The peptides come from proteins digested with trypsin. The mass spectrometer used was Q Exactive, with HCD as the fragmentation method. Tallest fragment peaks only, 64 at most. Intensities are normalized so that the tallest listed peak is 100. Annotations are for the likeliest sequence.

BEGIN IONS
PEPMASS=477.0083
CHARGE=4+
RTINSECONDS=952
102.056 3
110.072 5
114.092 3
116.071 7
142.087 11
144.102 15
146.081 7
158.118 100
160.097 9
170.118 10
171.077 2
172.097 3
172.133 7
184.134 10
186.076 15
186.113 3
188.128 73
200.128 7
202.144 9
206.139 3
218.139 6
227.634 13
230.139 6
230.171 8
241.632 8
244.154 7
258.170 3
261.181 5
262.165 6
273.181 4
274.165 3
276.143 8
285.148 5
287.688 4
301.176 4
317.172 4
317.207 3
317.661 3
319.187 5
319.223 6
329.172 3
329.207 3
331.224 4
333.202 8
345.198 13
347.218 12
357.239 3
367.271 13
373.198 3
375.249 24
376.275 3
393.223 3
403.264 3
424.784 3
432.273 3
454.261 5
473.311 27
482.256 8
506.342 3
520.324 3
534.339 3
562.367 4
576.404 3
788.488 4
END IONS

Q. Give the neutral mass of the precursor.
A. (m/z − 1.00728) × 4 = 1904.004 Da.

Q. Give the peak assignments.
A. 473.311 = y4++; 367.271 = y2++; 345.198 = b1; 276.143 = b3-H2O++; 230.171 = tag ion; 241.632 = b2++; 482.256 = b2; 110.072 = immonium H; 454.261 = a2; 285.148 = b3++; 376.275 = y1; 102.056 = immonium E; 424.784 = y3++

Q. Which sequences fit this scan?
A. [TMT6plex]-DHSM[Oxidation]EDPDK[TMT6plex]K[TMT6plex] (confidence 98%)

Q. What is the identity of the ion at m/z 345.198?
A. Identity of m/z 345.198: b1 - the first residue (D), charge 1+.

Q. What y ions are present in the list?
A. y1, y2, y3 and y4.

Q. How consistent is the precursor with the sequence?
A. Calculated m/z 477.0052 implies an error of +6.4 ppm.